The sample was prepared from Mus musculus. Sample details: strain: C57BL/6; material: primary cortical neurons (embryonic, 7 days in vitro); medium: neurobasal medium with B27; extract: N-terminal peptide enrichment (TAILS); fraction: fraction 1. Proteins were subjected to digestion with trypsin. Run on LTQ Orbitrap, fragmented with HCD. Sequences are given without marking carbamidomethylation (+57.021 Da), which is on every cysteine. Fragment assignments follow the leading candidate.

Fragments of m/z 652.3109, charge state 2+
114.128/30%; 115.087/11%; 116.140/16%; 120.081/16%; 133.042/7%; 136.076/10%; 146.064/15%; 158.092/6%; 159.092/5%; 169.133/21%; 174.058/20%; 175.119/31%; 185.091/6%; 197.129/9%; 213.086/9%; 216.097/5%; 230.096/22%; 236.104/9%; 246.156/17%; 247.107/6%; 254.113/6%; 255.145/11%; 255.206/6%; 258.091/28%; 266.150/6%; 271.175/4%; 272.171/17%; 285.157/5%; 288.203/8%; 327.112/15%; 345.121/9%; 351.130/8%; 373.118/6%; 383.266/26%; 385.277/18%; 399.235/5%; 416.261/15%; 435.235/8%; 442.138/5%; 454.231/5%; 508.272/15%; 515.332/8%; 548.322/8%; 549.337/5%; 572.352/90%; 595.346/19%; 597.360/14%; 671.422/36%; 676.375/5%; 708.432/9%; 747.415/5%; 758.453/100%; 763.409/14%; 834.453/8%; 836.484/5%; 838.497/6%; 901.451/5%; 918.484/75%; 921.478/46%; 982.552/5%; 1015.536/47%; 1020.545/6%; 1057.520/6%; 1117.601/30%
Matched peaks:
ion	m/z
y7	758.453
y5	572.352
y8	918.484
y9	1015.536
y6	671.422
y1	175.119
int. PC	258.091
int. PC-CO	230.096
b1	174.058
a1	146.064
y3	416.261
int. PCS-H2O	327.112
y9²⁺	508.272
int. PCS	345.121
int. DP	213.086
y2	288.203
y4	515.332
C(cam) immonium	133.042
y1-NH3	158.092
int. DPC	373.118
int. DP-CO	185.091
int. GVQ	285.157
y3-NH3	399.235
y8-NH3	901.451
y2-NH3	271.175
Best match: [+42.0106]-MDPCSVGVQLR
Certainty: very strong, 99%
Chemical formula: C53H90N16O18S2
Theoretical neutral mass: 1302.6060 Da
Precursor error: +0.9 ppm
Share of listed intensity explained: 56%
Bonds covered: 10 of 10
Source protein: ARL14 effector protein (Arl14ep, Q8BIX3)
Taxon: Mus musculus
Neutral mass: 1302.607 Da
Stretches of unproven order: none